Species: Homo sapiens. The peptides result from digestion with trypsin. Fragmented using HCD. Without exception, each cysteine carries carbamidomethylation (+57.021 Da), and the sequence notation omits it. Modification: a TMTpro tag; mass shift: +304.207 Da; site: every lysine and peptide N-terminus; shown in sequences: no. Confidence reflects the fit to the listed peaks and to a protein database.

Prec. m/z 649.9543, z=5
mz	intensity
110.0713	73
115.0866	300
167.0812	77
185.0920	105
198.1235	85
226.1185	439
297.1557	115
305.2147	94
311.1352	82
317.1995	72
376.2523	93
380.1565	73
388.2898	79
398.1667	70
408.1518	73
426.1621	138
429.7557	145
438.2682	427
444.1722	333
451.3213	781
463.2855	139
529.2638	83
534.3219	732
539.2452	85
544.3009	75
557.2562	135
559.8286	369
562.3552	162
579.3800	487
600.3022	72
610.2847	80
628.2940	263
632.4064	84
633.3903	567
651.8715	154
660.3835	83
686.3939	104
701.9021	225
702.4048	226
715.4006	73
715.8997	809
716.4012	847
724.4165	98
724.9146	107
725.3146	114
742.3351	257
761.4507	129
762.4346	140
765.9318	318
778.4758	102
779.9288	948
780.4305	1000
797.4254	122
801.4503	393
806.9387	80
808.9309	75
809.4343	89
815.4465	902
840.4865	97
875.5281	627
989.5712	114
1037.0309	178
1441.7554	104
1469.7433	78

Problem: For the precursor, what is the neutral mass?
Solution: Take the m/z, subtract 1.00728, multiply what remains by 5, and you get 3244.735 Da.

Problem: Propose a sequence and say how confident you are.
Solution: ASAVESLRPSQQAPSGSDLANPQAQK - high, 99%

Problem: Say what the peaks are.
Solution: 167.0812 int(PS-H2O), 185.0920 int(PS), 198.1235 int(PQ-CO), 226.1185 int(PQ), 297.1557 int(QAP), 305.2147 whole tag, 317.1995 y3-NH3^2+, 376.2523 b1, 429.7557 y5-NH3^2+, 438.2682 y5^2+, 444.1722 int(PSGSD), 451.3213 y1, 463.2855 b2, 534.3219 b3, 557.2562 int(PSGSDL), 559.8286 b8^2+, 562.3552 y2-NH3, 579.3800 y2, 632.4064 y3-H2O, 633.3903 b4, 651.8715 b10^2+, 715.8997 b11^2+, 716.4012 b11^2+ isotope, 761.4507 y4-NH3, 762.4346 b5, 778.4758 y4, 779.9288 b12^2+, 780.4305 b12^2+ isotope, 806.9387 b13-NH3^2+, 808.9309 y13^2+, 809.4343 y13^2+ isotope, 815.4465 b13^2+, 875.5281 y5, 989.5712 y6, 1037.0309 b18^2+

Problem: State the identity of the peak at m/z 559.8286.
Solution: Ion: b8^2+. m/z: 559.8286. Corresponds to the first 8 residues (ASAVESLR), charge 2+.

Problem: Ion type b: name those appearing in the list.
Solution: b1, b2, b3, b4, b5, b8, b10, b11, b12, b13 and b18.